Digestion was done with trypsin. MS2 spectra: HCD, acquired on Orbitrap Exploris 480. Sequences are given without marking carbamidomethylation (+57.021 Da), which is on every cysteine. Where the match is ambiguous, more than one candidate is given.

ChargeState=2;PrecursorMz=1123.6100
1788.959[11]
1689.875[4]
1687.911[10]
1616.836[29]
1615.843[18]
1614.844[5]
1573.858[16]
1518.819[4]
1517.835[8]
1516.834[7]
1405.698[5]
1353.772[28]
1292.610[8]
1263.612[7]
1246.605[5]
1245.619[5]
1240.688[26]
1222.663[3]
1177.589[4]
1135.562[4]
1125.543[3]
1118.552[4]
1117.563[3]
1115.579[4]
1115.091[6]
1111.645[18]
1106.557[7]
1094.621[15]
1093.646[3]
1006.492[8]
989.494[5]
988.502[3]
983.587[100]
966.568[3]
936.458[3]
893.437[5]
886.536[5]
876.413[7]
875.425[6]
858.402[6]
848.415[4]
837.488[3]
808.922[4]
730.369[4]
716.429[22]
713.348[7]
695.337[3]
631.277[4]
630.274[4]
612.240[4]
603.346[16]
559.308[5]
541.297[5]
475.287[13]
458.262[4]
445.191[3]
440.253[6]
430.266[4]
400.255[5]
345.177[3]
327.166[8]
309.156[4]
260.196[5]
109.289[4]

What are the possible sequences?
* GLSSLTNGYLEQPGIIQSQLK (confidence 0.99)

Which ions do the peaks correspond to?
y9 at 983.587; y12 at 1353.772; y11 at 1240.688; y6 at 716.429; y10 at 1111.645; y5 at 603.346; y14 at 1573.858; y10-NH3 at 1094.621; y4 at 475.287; y16 at 1788.959; y15 at 1687.911; b4-H2O at 327.166; y13 isotope at 1517.835; y13 at 1516.834; b9-NH3 at 876.413; b12 at 1263.612; b8-NH3 at 713.348; b5-H2O at 440.253; b9-H2O at 875.425; p-NH3++ at 1115.091; b10-NH3 at 989.494; b12-NH3 at 1246.605; b9 at 893.437; y8 at 886.536; b6 at 559.308; y2 at 260.196; b12-H2O at 1245.619; b6-H2O at 541.297; a5 at 430.266; b8 at 730.369; b11 at 1135.562; b5 at 458.262; y9-NH3 at 966.568; b4 at 345.177; b10-H2O at 988.502

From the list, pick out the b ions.
b4, b5, b6, b8, b9, b11 and b12.

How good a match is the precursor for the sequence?
The calculated m/z comes out at 1123.6050, for an error of +4.5 ppm.